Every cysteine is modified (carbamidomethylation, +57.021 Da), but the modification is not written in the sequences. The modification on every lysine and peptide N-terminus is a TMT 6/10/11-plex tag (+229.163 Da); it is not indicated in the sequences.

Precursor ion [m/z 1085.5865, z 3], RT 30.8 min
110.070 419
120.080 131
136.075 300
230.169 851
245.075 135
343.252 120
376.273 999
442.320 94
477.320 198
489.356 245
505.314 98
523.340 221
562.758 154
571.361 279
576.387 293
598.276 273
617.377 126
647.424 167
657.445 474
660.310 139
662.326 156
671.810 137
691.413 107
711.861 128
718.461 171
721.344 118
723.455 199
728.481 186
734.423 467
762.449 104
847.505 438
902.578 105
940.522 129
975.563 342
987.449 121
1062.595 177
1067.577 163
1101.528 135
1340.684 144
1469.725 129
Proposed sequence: no confident match

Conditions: Proteins were subjected to digestion with trypsin. Fragmentation was done with HCD.